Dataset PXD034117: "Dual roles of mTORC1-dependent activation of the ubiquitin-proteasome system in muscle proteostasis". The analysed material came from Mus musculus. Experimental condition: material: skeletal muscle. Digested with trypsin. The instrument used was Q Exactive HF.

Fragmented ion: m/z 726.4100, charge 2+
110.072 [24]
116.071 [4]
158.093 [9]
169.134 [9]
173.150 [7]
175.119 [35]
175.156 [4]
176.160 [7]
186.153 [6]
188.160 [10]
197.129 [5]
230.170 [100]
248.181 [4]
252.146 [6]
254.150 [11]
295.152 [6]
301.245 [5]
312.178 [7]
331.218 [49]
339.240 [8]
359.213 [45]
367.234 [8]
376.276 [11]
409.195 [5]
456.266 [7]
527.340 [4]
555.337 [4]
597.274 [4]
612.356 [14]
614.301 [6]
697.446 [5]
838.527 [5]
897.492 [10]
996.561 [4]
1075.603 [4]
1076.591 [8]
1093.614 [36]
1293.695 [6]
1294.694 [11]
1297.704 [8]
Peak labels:
110.07,imm H
158.09,y1-NH3
169.13,PV-CO internal
175.12,y1
197.13,PV internal
230.17,tag ion
254.15,PVG internal
295.15,y2-NH3
312.18,y2
331.22,a1
359.21,b1
367.23,PVGI internal
409.20,y3-NH3
456.27,b2
527.34,a3
555.34,b3
597.27,y5-NH3
612.36,b4
614.30,y5
838.53,b6
897.49,y8
996.56,y9
1075.60,y10-H2O
1076.59,y10-NH3
1093.61,y10
Likeliest peptide: (tmt)-EPVGILTSNHR
Confidence: 90%
Could also be: nothing close
Calculated mass: 1450.8095 Da | Precursor mass error: -2.8 ppm | Bonds covered: 7 of 10 | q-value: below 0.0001 | From protein: Carnitine O-acetyltransferase (Crat, P47934) | Protein positions: 246-256 | Protein's organism: Mus musculus | Precursor neutral mass: 1450.805 Da | Residues whose order the peaks leave open: T7-N9